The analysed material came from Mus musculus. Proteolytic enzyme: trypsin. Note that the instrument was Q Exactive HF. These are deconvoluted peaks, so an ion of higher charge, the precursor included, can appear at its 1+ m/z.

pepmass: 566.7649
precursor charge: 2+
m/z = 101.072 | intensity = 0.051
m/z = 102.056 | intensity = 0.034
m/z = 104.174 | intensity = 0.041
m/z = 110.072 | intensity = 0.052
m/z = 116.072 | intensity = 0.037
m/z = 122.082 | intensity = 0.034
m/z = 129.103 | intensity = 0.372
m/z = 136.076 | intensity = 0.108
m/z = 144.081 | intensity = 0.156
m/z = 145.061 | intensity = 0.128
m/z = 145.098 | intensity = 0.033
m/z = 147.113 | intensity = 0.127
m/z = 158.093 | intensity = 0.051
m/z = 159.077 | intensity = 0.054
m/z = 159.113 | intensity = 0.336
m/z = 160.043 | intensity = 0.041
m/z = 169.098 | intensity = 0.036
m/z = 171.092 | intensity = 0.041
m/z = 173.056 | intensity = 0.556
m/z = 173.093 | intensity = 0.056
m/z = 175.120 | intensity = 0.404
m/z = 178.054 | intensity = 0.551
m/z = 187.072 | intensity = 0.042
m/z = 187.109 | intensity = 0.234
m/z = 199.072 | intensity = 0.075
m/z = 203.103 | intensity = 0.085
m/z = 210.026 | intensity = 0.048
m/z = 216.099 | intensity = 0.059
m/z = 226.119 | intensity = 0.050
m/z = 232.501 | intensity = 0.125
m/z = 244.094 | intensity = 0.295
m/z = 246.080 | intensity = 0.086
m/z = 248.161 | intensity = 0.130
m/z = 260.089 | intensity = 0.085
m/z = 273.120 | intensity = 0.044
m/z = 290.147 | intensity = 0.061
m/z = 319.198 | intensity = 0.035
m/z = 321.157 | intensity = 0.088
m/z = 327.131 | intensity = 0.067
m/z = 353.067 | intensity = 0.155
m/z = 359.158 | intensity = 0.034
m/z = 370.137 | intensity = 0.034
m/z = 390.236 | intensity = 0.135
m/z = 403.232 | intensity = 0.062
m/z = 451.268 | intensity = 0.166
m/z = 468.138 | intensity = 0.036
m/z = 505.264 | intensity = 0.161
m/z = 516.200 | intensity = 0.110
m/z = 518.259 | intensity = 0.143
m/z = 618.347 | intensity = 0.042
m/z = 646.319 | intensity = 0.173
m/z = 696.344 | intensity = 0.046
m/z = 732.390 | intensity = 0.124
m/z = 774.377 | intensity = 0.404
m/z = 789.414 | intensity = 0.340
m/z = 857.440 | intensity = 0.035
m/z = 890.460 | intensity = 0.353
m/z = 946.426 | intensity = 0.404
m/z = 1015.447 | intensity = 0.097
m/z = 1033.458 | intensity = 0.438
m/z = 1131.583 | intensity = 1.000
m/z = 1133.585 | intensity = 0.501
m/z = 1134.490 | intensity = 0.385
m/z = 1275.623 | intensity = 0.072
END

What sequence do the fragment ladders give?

The precursor at m/z 566.7649 with charge 2+ has a neutral mass of 1131.515 Da.

y ladder, read from the C-terminal end, beginning with water plus a proton (19.018):
y1 175.120: +156.102 = R
y2 290.147: +115.027 = D
y3 403.232: +113.085 = L/I
y4 518.259: +115.027 = D
y5 646.319: +128.060 = Q
y? 774.377: +128.058 = a gap (could be Q, or A + G, in either order)
y? 946.426: +172.049 = a gap (could be D + G, in either order)
y? 1033.458: +87.032 = S
The whole peptide (MH+) lies 99.06 above the last y ion, matching V

Start at 1.007 (a proton) and follow the b series from the N-terminus:
b2 187.109: +186.102 = a gap (could be S + V, in either order)
b4 359.158: +172.049 = a gap (could be D + G, in either order)

The steps fix VS{172.049}{128.058}QDLDR, where a mass stands for residues that they leave open. L = Leu or Ile.

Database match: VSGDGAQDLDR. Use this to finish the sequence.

GD weighs 172.048, for the gap of 172.049.
GA weighs 128.059, for the gap of 128.058.
Total: 1131.516 Da calculated, 1131.515 Da from the precursor.

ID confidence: firm, 99%
Assigned peaks: imm Q = 101.07, y1-17 = 158.09, a2 = 159.11, b2-18 = 169.10, y1 = 175.12, b2 = 187.11, b3-18 = 226.12, int DGA = 244.09, int SGD = 260.09, y2-17 = 273.12, y2 = 290.15, b4 = 359.16, y3 = 403.23, y4 = 518.26, y5 = 646.32, y7 = 774.38, y9 = 946.43, y10-18 = 1015.45, y10 = 1033.46